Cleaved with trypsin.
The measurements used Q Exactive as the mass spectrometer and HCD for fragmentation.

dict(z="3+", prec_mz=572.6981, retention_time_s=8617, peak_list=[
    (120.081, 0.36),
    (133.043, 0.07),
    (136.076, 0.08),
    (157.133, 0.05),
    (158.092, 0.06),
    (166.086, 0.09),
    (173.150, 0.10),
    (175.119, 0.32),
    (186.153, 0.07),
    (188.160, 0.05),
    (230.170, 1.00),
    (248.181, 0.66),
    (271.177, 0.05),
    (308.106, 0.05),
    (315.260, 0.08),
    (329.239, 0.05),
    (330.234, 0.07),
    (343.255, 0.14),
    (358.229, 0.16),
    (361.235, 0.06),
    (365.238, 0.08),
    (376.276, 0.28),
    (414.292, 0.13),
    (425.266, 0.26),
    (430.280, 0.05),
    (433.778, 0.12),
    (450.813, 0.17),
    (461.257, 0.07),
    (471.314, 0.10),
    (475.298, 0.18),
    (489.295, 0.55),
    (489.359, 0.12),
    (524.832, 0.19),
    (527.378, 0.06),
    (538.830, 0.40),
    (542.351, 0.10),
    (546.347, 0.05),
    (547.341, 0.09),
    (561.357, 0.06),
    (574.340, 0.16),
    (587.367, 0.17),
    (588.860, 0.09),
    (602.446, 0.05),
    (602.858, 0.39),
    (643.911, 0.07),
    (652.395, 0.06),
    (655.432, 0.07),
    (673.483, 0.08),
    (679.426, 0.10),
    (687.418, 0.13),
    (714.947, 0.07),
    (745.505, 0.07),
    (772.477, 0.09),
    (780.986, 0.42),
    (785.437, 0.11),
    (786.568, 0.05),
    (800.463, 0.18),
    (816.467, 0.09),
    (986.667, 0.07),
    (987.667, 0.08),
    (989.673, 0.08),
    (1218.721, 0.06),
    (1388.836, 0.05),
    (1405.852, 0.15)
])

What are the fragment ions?
175.119 (y(1) +R), 430.280 (y(4) +AAL), 450.813 (y(6)(2+) +K(tmt)I), 687.418 (y(11)(2+)), 343.255 (b(1) +(tmt)-L), 414.292 (b(2) +A), 527.378 (b(3) +L), 816.467 (b(6) +SSD), 587.367 (b(7)(2+) +K(tmt)), 643.911 (b(8)(2+) +I), 679.426 (b(9)(2+) +A), 714.947 (b(10)(2+) +A), 158.092 (y(1)-NH3), 271.177 (y(2)-NH3), 315.260 (a(1)), 230.170 (tag ion)

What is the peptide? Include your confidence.
(tmt)-LALSSDK(tmt)IAALR [very high]

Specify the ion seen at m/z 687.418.
Peak at m/z 687.418, assigned y(11)(2+): the last 11 residues (ALSSDKIAALR), charge 2+.

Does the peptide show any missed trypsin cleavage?
n = 1; after K7.

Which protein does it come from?
COMM domain-containing protein 8 (COMMD8, Q9NX08), residues 126 to 137.